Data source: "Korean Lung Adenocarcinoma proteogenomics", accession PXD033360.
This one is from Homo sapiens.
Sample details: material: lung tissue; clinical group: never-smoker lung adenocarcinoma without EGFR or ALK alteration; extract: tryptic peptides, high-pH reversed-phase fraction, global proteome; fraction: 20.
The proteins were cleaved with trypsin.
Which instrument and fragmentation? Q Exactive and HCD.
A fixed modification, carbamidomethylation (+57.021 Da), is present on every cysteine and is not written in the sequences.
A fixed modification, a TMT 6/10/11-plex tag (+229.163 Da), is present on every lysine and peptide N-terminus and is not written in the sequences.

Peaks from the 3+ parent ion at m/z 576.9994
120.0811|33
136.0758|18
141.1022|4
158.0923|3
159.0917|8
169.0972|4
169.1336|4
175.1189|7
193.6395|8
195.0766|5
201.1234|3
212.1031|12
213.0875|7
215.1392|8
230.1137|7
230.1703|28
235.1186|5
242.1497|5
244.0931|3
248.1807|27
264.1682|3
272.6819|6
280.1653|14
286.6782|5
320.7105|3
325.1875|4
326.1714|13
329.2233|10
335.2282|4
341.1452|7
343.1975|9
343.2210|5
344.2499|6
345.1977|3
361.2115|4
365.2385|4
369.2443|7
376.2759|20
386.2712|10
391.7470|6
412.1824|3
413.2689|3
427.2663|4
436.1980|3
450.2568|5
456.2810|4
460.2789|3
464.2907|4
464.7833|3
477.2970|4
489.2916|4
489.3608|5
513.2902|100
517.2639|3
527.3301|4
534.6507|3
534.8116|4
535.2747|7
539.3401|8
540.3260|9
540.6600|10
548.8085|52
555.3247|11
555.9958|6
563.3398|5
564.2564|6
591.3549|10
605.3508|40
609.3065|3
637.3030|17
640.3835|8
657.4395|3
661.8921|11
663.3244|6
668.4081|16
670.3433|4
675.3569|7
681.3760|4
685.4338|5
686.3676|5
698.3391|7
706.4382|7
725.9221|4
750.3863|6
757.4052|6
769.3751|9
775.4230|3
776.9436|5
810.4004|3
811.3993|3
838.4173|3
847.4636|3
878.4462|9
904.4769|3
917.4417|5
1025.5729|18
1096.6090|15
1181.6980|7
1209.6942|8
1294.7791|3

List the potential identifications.
RWLPAGDALLQM[Oxidation]I (very likely)

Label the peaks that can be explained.
159.0917,Imm-W
193.6395,b1(2+)
215.1392,y2-CH4SO
230.1703,tag ion
244.0931,internal-AGD
286.6782,b2(2+)
341.1452,internal-PAGD
343.1975,y3-CH4SO
343.2210,b3(2+)
386.2712,b1
391.7470,b4(2+)
412.1824,internal-PAGDA
427.2663,b5(2+)
456.2810,y4-CH4SO
513.2902,b7(2+)
548.8085,b8(2+)
555.3247,b2-NH3
605.3508,b9(2+)
657.4395,a3
661.8921,b10(2+)
668.4081,b3-NH3
685.4338,b3
725.9221,b11(2+)
1025.5729,b7
1096.6090,b8
1181.6980,a9
1209.6942,b9